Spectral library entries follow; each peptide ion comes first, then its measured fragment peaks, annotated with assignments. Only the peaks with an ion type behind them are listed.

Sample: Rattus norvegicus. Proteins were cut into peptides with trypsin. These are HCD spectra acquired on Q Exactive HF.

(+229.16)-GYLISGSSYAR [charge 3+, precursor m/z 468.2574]
• {112.0880, 20} = Imm-R-NH3
• {117.0663, 33} = int SG-CO
• {136.0759, 66} = Imm-Y
• {145.0605, 59} = int SG
• {158.0928, 38} = y1-NH3+
• {175.1192, 196} = y1+
• {229.1302, 34} = y2-NH3+
• {230.1706, 104} = tag ion
• {246.1563, 58} = y2+
• {283.1413, 17} = y5-H2O++
• {287.1923, 45} = b1+
• {311.6519, 26} = y6-H2O++
• {392.1940, 22} = y3-NH3+
• {409.2207, 87} = y3+
• {422.2612, 128} = a2+
• {450.2560, 585} = b2+
• {496.2499, 123} = y4+
• {535.3448, 187} = a3+
• {563.3400, 999} = b3+
• {583.2845, 115} = y5+
• {640.3050, 213} = y6+
• {648.4269, 21} = a4+
• {676.4255, 126} = b4+
• {709.3283, 75} = y7-H2O+
• {727.3397, 428} = y7+
• {840.4152, 40} = y8+
Confidence in the match: very high

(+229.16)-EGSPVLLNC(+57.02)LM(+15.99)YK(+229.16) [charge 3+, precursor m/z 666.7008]
• {133.0434, 131} = Imm-C(cam)
• {136.0762, 84} = Imm-Y
• {228.1359, 92} = int LN
• {230.1706, 627} = tag ion
• {275.0826, 118} = int NC(+57.02)
• {376.2761, 935} = y1+
• {503.2680, 290} = b3+
• {539.3406, 693} = y2+
• {600.3208, 139} = b4+
• {622.3770, 399} = y3-CH4SO+
• {671.3931, 145} = a5+
• {686.3762, 411} = y3+
• {699.3890, 999} = b5+
• {735.4651, 223} = y4-CH4SO+
• {784.4777, 98} = a6+
• {799.4572, 158} = y4+
• {812.4732, 961} = b6+
• {895.4933, 102} = y5-CH4SO+
• {925.5538, 264} = b7+
• {959.4985, 89} = y5+
• {1009.5411, 104} = y6-CH4SO+
• {1039.5939, 124} = b8+
• {1073.5334, 81} = y6+
Confidence in the match: very high

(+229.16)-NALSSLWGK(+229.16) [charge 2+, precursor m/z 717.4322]
• {230.1706, 999} = tag ion
• {344.2169, 120} = b1+
• {376.2763, 420} = y1+
• {387.2589, 67} = a2+
• {415.2509, 205} = b2+
• {433.2987, 364} = y2+
• {528.3391, 189} = b3+
• {615.3744, 71} = b4+
• {619.3824, 181} = y3+
• {702.3995, 129} = b5+
• {708.4330, 111} = precursor-H2O++
• {708.9198, 170} = precursor-NH3++
• {815.4924, 118} = b6+
• {819.4952, 80} = y5+
• {906.5221, 195} = y6+
• {1001.5814, 111} = b7+
• {1019.6184, 89} = y7+
• {1090.6355, 73} = y8+
Confidence in the match: very high

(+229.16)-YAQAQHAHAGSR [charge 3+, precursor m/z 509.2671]
• {110.0717, 999} = Imm-H
• {175.1184, 257} = y1+
• {209.1030, 207} = int HA
• {230.1714, 85} = tag ion
• {319.1731, 76} = y3+
• {390.2075, 243} = y4+
• {464.2725, 103} = b2+
• {527.2679, 510} = y5+
• {592.3253, 220} = b3+
• {598.3051, 380} = y6+
• {663.3704, 216} = b4+
• {735.3578, 227} = y7+
• {791.4239, 358} = b5+
Confidence in the match: very high

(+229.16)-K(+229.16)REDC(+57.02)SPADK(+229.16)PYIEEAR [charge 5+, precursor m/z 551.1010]
• {102.0555, 122} = Imm-E
• {136.0756, 139} = Imm-Y
• {175.1189, 259} = y1+
• {230.1703, 598} = tag ion
• {233.1277, 180} = int PY-CO
• {246.1563, 724} = y2+
• {261.1225, 162} = int PY
• {329.8712, 999} = b4+++
• {375.1987, 188} = y3+
• {383.2154, 116} = b5+++
• {412.2263, 376} = b6+++
• {439.2235, 210} = y7++
• {468.2525, 97} = b8+++
• {504.2409, 425} = y4+
• {506.5964, 348} = b9+++
• {547.6979, 125} = precursor-NH3^5
• {608.8217, 86} = b6-H2O++
• {609.3203, 108} = b6-NH3++
• {617.3280, 467} = y5+
• {625.6847, 933} = b10+++
• {675.3641, 228} = y9++
• {710.8880, 274} = y10++
• {712.3845, 216} = b12+++
• {750.4056, 129} = y11-H2O++
• {759.4038, 593} = b9++
• {780.3893, 288} = y6+
• {793.0955, 128} = b14+++
• {877.4423, 505} = y7+
• {882.9433, 278} = y13++
Confidence in the match: very high